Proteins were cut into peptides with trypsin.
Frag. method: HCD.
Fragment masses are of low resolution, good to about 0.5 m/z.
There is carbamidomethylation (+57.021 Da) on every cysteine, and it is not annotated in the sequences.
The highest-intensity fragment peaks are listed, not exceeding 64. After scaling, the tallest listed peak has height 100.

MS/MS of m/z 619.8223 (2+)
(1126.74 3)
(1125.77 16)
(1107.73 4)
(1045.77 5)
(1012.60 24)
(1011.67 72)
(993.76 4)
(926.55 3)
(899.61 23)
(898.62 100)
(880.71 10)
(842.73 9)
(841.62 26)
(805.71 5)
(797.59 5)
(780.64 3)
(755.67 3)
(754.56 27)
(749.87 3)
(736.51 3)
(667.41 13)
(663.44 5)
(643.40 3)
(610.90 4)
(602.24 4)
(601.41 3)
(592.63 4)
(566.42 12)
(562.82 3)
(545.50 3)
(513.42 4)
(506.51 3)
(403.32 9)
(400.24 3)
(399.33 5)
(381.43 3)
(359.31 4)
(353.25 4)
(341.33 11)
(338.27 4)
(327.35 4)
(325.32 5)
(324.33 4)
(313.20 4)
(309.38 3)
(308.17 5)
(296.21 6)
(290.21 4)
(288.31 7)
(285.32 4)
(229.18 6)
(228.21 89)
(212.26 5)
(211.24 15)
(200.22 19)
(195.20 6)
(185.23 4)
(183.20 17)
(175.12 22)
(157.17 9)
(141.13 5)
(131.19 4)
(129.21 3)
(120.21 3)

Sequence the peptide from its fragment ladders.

The precursor ion at m/z 619.8223 carries charge 2+, so its neutral mass is 1237.630 Da.

y series, reading in from the C-terminus, initial value water plus a proton (19.018):
y1 175.12: +156.10 = R
y2 290.21: +115.09 = D
y3 403.32: +113.11 = L/I
y4 566.42: +163.10 = Y
y5 667.41: +100.99 = T
y6 754.56: +87.15 = S
y7 841.62: +87.06 = S
y8 898.62: +57.00 = G
y9 1011.67: +113.05 = L/I
y10 1125.77: +114.10 = N
Difference between MH+ and the last y ion: 112.87 = L/I

b-ion series, N-terminus onward, starting at 1.007 (a proton):
b2 228.21: +227.20 = perhaps A + R, or K/Q + V, or L/I + N (order unknown)
b3 341.33: +113.12 = L/I

For the matched peptide, LNLGSSTYLDR, the calculated mass is 1237.630 Da. The mass differences alone cannot distinguish L from I.

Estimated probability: 0.99
Ion assignments: 175.12 y1, 290.21 y2, 403.32 y3, 566.42 y4, 667.41 y5, 754.56 y6, 841.62 y7, 898.62 y8, 1011.67 y9, 506.51 y9(2+), 1125.77 y10, 228.21 b2, 341.33 b3, 157.17 y1-H2O, 736.51 y6-H2O, 1107.73 y10-H2O, 211.24 b2-NH3, 324.33 b3-NH3, 381.43 b4-NH3, 200.22 a2, 313.20 a3, 755.67 y6 M+1, 842.73 y7 M+1, 899.61 y8 M+1, 1012.60 y9 M+1, 1126.74 y10 M+1